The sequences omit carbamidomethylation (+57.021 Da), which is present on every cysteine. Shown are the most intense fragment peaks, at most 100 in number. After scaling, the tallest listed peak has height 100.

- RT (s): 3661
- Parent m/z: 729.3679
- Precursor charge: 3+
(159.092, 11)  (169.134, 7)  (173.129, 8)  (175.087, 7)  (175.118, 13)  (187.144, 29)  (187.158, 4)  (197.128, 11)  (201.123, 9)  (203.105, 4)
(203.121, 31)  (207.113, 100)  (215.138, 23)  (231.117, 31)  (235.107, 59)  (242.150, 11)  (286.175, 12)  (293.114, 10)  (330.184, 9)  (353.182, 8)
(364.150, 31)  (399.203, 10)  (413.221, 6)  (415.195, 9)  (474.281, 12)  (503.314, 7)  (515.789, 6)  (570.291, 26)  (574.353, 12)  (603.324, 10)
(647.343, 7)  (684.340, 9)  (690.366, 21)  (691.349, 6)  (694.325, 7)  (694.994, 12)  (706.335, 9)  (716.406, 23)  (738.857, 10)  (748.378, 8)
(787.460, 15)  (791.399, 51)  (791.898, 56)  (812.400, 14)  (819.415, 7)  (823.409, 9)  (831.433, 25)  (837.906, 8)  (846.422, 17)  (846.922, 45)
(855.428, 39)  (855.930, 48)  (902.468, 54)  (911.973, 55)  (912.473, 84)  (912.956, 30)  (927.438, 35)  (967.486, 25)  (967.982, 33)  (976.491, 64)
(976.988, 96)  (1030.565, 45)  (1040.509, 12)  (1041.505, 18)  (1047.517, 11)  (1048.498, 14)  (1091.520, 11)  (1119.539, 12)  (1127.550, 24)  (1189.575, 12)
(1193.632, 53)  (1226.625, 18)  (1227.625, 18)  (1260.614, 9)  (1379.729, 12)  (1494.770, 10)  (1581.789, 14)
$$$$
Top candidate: AYELQSDSVYKADLEWLR
Certainty: 0.90
Other possibilities: nothing close
Calculated mass: 2185.0691 Da
Explained intensity: 65%
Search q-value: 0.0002
Protein: Nebulin (Neb, A0A571BF58)
Position in protein: 4099-4116
Protein's organism: Mus musculus
Order taken from the database: A1-Y2, S8-V9, W16-L17
Fragment annotation: 175.118 = y1, 474.281 = y3, 603.324 = y4, 716.406 = y5, 831.433 = y6, 902.468 = y7, 1030.565 = y8, 515.789 = y8^2+, 1193.632 = y9, 1379.729 = y11, 690.366 = y11^2+, 1494.770 = y12, 1581.789 = y13, 791.399 = y13^2+, 855.428 = y14^2+, 911.973 = y15^2+, 976.491 = y16^2+, 235.107 = b2, 364.150 = b3, 846.422 = y14-H2O^2+, 846.922 = y14-NH3^2+, 967.486 = y16-H2O^2+, 967.982 = y16-NH3^2+, 207.113 = a2, 242.150 = internal LQ, 293.114 = internal YE, 159.092 = Imm-W, 791.898 = y13^2+ 13C, 855.930 = y14^2+ 13C, 912.473 = y15^2+ 13C, 976.988 = y16^2+ 13C

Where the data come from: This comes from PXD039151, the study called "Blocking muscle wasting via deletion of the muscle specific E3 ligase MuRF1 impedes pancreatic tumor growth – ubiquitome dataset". organism=Mus musculus. Sample conditions: material: tibialis anterior muscle (pooled); extract: diGly (K-ε-GG) ubiquitin remnant peptide enrichment. Protease for the digest: trypsin. Which instrument and fragmentation? Orbitrap Fusion Lumos and HCD.